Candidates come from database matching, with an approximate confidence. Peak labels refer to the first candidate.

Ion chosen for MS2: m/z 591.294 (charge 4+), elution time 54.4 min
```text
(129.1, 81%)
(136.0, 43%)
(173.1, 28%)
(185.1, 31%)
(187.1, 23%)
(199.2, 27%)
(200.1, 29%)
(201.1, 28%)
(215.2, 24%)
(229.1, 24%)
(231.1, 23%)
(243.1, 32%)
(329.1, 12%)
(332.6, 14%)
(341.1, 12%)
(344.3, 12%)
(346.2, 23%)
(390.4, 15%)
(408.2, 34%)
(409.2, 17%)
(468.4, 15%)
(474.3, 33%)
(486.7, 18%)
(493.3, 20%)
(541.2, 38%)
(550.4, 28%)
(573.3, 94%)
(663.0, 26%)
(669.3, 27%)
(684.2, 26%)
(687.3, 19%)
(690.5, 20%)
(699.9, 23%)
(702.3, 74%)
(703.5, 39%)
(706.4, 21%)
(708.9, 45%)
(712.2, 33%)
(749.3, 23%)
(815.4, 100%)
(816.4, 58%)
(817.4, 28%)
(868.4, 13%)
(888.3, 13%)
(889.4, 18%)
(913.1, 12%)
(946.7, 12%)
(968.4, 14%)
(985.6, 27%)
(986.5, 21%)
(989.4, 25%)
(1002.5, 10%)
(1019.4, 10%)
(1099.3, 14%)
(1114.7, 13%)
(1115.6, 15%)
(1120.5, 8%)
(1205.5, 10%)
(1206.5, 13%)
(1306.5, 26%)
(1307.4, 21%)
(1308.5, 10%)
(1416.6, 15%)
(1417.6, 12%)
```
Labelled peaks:
129.1 b2
136.0 Y immonium
341.1 b4-H2O
346.2 y3
408.2 y7 2+
474.3 y4
493.3 y9 2+
550.4 b10-H2O 2+
573.3 b6 or y5
702.3 y6
703.5 y6 M+1
708.9 b13-H2O 2+
815.4 y7
816.4 y7 M+1
985.6 y9
986.5 y9 M+1
1002.5 y17 2+
1114.7 y10
1416.6 b13-H2O
1417.6 b13-H2O M+1
Best candidate: GATELTHEDYMEGILEVQAKK, probability 0.99
Mods: none
Bonds covered: 8 of 20
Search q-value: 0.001

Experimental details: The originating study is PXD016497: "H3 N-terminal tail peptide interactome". Organism(s): Xenopus laevis. Experimental condition: material: egg extract; extract: biotinylated H3.3 N-terminal tail peptide pull-down, streptavidin beads. The peptides come from proteins digested with trypsin. Mass spectrometer Orbitrap Fusion, fragmentation HCD. Fragment m/z values are accurate only to about 0.5.